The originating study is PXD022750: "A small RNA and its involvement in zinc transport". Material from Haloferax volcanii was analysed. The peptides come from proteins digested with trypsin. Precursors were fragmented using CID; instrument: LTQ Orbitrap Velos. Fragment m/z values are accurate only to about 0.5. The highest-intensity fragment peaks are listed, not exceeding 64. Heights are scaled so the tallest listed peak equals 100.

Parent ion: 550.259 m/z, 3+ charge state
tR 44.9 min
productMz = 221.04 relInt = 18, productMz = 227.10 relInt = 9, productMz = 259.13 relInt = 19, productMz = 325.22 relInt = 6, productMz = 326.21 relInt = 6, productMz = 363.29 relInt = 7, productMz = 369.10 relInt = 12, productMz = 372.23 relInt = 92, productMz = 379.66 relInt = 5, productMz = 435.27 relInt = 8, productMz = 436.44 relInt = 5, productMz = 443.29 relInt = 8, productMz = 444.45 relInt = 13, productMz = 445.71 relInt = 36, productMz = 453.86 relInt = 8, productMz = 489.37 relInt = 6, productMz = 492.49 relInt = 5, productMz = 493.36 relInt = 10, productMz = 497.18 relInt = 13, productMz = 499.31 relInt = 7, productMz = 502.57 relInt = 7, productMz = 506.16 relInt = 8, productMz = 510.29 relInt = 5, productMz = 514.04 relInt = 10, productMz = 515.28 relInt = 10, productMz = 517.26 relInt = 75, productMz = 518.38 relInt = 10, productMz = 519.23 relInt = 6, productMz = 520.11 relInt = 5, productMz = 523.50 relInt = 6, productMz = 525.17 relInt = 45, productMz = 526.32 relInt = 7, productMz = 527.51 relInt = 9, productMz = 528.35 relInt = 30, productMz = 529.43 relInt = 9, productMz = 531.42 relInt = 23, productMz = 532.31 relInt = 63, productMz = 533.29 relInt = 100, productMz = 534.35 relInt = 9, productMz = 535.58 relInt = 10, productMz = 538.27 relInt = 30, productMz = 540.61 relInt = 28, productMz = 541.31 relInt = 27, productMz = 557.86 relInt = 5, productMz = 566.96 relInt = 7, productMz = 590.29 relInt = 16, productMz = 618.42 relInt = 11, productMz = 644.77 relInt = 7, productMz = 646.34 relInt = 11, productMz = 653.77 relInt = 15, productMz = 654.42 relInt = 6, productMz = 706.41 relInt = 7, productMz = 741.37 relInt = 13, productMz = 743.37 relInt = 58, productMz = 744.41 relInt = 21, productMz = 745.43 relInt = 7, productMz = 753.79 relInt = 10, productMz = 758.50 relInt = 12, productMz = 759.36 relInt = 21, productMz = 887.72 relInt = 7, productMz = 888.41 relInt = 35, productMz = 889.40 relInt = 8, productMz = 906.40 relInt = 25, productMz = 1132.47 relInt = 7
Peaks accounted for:
* 517.26 = y4
* 259.13 = y4 2+
* 646.34 = y5
* 743.37 = y6
* 372.23 = y6 2+
* 445.71 = y7 2+
* 618.42 = y10 2+
* 653.77 = y11 2+
* 753.79 = y13 2+
* 759.36 = b8
* 906.40 = b9
* 453.86 = b9 2+
* 1132.47 = b11
* 566.96 = b11 2+
* 499.31 = y4-H2O
* 644.77 = y11-H2O 2+
* 325.22 = b4-H2O
* 525.17 = b6-H2O
* 741.37 = b8-H2O
* 888.41 = b9-H2O
* 493.36 = b10-H2O 2+
* 557.86 = b11-H2O 2+
* 515.28 = a6
* 518.38 = y4 isotope
* 526.32 = b6-H2O isotope
* 744.41 = y6 isotope
* 889.40 = b9-H2O isotope
Ranked matches:
1. AATVAETDFPEPMNR (99%)
PTMs: none
Molecular formula: C70H109N19O25S
Matched intensity: 51%
Bond coverage: 7 of 14
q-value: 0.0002
Precursor neutral mass: 1647.755 Da
Residues whose order the peaks leave open: T3-V4, E6-D8, P12-R15